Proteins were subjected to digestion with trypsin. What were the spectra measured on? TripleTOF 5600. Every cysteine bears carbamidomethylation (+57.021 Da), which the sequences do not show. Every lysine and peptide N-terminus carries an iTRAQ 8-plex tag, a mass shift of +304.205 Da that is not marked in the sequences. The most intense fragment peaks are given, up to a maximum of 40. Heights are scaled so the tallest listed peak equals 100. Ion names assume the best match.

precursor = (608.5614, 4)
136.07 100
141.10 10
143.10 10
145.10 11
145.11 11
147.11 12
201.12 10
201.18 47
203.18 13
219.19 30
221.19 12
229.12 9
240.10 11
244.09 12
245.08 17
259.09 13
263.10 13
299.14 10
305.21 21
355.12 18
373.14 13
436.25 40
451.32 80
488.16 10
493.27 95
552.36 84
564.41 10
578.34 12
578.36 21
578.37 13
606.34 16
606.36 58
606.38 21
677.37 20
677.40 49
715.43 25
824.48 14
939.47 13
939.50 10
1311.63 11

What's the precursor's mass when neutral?
The expression (m/z − 1.00728) × 4 evaluates to 2430.216 Da.

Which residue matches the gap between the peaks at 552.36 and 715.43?
The gap amounts to 163.07; the matching residue is tyrosine (Y) at residue mass 163.06.

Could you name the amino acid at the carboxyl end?
K, that is, lysine.

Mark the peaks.
- y1 +K, 451.32
- y2 +T, 552.36
- y3 +Y, 715.43
- b1 +M, 436.25
- b2 +G, 493.27
- b3 +L, 606.36
- b4 +A, 677.40
- b6 +FD, 939.50
- b9 +EQD, 1311.63
- a3, 578.36
- DL-CO internal, 201.12
- DL internal, 229.12
- QD internal, 244.09
- DE internal, 245.08
- FD internal, 263.10
- DEQ-H2O internal, 355.12
- DEQ internal, 373.14
- DEQD internal, 488.16
- immonium Y, 136.07

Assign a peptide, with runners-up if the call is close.
MGLAFDEQDLEYYTK, almost certain

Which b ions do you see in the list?
b1, b2, b3, b4, b6 and b9.